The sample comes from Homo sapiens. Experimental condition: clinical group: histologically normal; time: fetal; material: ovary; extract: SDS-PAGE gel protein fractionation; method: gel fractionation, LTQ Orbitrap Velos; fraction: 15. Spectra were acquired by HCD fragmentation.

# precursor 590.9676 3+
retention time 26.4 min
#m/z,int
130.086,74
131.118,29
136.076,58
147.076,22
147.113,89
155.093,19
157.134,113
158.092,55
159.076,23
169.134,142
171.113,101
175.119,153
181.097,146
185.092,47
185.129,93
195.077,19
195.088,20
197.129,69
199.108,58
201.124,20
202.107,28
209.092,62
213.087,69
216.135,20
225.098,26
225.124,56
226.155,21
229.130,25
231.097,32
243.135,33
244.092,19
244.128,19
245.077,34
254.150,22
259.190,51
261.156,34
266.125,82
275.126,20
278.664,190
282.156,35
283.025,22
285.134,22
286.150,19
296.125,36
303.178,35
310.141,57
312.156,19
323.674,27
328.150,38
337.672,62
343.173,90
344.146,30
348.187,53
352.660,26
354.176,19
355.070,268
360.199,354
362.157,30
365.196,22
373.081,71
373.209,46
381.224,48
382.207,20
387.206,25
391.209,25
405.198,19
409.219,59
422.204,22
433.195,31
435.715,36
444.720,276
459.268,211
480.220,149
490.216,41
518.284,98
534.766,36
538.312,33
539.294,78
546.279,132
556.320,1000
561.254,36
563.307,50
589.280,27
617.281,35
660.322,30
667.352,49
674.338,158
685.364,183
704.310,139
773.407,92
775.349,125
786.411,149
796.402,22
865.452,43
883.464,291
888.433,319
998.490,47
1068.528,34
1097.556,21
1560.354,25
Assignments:
| m/z | ion |
|---|---|
| 175.119 | y1 |
| 303.178 | y3 |
| 360.199 | y4 |
| 459.268 | y5 |
| 556.320 | y6 |
| 278.664 | y6^2 |
| 685.364 | y7 |
| 786.411 | y8 |
| 883.464 | y9 |
| 998.490 | y10 |
| 1097.556 | y11 |
| 185.129 | b2 |
| 409.219 | b4 |
| 546.279 | b5 |
| 674.338 | b6 |
| 337.672 | b6^2 |
| 773.407 | b7 |
| 387.206 | b7^2 |
| 888.433 | b8 |
| 444.720 | b8^2 |
| 158.092 | y1-NH3 |
| 229.130 | y2-NH3 |
| 286.150 | y3-NH3 |
| 343.173 | y4-NH3 |
| 539.294 | y6-NH3 |
| 667.352 | y7-H2O |
| 865.452 | y9-H2O |
| 254.150 | b3-H2O |
| 391.209 | b4-H2O |
| 435.715 | b8-H2O^2 |
| 1068.528 | b10-H2O |
| 534.766 | b10-H2O^2 |
| 157.134 | a2 |
| 381.224 | a4 |
| 518.284 | a5 |
| 159.076 | internal AS |
| 169.134 | internal PV-CO |
| 171.113 | internal PT-CO |
| 181.097 | internal PT-H2O |
| 185.092 | internal DP-CO |
| 197.129 | internal PV |
| 199.108 | internal PT |
| 213.087 | internal DP |
| 225.098 | internal SH |
| 231.097 | internal TE |
| 266.125 | internal HQ |
| 275.126 | internal HH |
| 310.141 | internal PTE-H2O |
| 312.156 | internal VDP |
| 328.150 | internal PTE |
| 344.146 | internal SHH-H2O |
| 362.157 | internal SHH |
| 365.196 | internal HQV |
| 382.207 | internal PVGGA |
| 433.195 | internal ASHH |
| 480.220 | internal HQVD |
| 490.216 | internal SHHQ |
Potential peptides: {"IASHHQVDPTEPVGGAR": "high, 99%"}
PTMs: none
Molecular formula: C75H119N25O25
Matched intensity: 75%
Observed mass: 1769.881 Da
Order not fixed by the main ion series: I1-A2, S3-H4, G15-A16